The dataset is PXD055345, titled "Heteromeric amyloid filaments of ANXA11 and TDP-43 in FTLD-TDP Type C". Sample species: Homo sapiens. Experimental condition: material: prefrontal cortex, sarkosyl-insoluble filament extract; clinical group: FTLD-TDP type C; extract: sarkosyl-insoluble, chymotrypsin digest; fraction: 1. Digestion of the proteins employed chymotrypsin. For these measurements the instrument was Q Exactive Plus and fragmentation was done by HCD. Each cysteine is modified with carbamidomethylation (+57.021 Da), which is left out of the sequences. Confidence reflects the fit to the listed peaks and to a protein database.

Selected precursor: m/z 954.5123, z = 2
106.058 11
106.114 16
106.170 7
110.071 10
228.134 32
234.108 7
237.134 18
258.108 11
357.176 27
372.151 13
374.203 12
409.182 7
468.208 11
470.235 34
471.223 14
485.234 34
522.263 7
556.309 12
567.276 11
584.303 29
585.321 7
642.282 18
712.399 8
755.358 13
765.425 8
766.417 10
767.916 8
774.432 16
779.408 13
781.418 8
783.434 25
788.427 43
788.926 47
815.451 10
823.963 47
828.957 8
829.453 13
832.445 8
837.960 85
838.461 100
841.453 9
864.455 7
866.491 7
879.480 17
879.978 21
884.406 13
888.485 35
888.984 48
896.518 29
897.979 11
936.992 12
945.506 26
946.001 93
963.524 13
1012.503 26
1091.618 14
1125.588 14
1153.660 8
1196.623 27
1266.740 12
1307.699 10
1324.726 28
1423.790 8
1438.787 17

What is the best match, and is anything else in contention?
LNEQVKAIKELGDHVTN (confidence 99%)

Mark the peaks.
838.461 → b15(2+)+i
946.001 → precursor-NH3(2+)
837.960 → b15(2+)
888.984 → b16(2+)+i
788.926 → b14(2+)+i
788.427 → b14(2+)
888.485 → b16(2+)
470.235 → y4
485.234 → b4
228.134 → b2
896.518 → b8
584.303 → b5
1324.726 → y12
1196.623 → y11
357.176 → b3
945.506 → precursor-H2O(2+)
1012.503 → y9
783.434 → b7
879.978 → b16-NH3(2+)
237.134 → internal-HV
642.282 → y6
1438.787 → b13
1125.588 → y10
829.453 → b15-NH3(2+)
372.151 → internal-NEQ
884.406 → y8
556.309 → a5
1266.740 → b11
567.276 → b5-NH3
258.108 → internal-EQ
468.208 → b4-NH3
110.071 → immonium H
1307.699 → y12-NH3
1423.790 → y13
767.916 → y14-NH3(2+)
765.425 → b7-H2O
828.957 → b15-H2O(2+)
712.399 → b6
1153.660 → b10
409.182 → internal-GDHV
234.108 → y2

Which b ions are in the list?
b2, b3, b4, b5, b6, b7, b8, b10, b11, b13, b14, b15 and b16.

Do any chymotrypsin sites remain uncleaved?
2 skipped, after L1 and L11.